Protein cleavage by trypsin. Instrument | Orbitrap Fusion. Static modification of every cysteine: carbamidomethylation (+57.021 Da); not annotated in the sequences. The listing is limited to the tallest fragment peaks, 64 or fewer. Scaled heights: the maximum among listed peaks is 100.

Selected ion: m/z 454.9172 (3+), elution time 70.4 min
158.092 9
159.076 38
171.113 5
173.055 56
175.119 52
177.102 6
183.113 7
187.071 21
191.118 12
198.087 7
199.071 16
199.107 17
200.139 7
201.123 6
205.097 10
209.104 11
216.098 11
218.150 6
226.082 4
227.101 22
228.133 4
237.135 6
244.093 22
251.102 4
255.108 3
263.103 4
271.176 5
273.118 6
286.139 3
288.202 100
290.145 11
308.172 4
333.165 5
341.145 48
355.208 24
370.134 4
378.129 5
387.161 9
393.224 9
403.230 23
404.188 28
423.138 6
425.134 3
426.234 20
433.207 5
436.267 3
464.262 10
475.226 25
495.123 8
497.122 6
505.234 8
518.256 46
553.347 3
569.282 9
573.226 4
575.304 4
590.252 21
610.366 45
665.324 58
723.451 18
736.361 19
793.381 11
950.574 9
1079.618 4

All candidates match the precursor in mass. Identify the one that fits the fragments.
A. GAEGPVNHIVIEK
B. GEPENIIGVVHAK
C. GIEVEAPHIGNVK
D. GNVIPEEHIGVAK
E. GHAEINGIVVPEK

Option B. Matching the b and y ions to the spectrum gives 0 for A, 8 for B, 1 for C, 1 for D and 1 for E.

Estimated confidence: 0.99
Peak annotations: 218.150 y2 +AK | 355.208 y3 +H | 553.347 y5 +VV | 610.366 y6 +G | 723.451 y7 +I | 950.574 y9 +NI | 1079.618 y10 +E | 187.071 b2 +GE | 200.139 y2-H2O | 201.123 y2-NH3 | 436.267 y4-H2O | 159.076 a2 | 308.172 int(VHA) | 341.145 int(PEN) | 393.224 int(GVVH)